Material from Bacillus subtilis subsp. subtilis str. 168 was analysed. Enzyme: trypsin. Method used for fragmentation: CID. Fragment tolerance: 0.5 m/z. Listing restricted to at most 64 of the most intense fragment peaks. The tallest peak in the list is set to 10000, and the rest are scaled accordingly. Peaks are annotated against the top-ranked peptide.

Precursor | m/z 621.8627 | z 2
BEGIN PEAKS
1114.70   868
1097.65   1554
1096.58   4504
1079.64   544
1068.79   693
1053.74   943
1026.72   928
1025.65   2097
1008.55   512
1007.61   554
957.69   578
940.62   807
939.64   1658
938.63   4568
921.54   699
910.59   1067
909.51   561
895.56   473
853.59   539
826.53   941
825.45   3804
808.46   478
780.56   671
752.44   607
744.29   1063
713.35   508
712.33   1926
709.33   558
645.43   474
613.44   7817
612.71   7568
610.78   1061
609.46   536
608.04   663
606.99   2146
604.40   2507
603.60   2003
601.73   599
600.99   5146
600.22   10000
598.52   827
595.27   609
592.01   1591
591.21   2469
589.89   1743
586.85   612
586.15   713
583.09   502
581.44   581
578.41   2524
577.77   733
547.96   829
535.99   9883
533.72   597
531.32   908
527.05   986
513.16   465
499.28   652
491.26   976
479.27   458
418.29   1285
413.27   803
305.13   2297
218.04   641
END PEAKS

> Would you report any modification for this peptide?
Yes: carbamylation on the N-terminus.

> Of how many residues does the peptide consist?
Residues: 11.

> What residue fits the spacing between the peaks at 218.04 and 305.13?
Peak-to-peak difference 87.09; matches serine (S), residue mass 87.03.

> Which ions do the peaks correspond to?
218.04 -> y2 +AK, 305.13 -> y3 +S, 418.29 -> y4 +L, 531.32 -> y5 +L, 645.43 -> y6 +N, 957.69 -> y9 +GRV, 479.27 -> y9++, 535.99 -> y10++ +I, 499.28 -> b4, 712.33 -> b6 +VN, 825.45 -> b7 +L, 413.27 -> b7++, 938.63 -> b8 +L, 1025.65 -> b9 +S, 1096.58 -> b10 +A, 808.46 -> b7-NH3, 921.54 -> b8-NH3, 1007.61 -> b9-H2O, 1079.64 -> b10-NH3, 612.71 -> precursor-H2O++, 713.35 -> b6 iso1, 826.53 -> b7 iso1, 939.64 -> b8 iso1, 1026.72 -> b9 iso1, 1097.65 -> b10 iso1

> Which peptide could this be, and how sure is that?
[Carbamyl]-EIGRVNLLSAK
Est. probability: 0.85

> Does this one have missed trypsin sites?
The chain stayed uncut after R4, which makes 1.

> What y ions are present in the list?
y2, y3, y4, y5, y6, y9 and y10.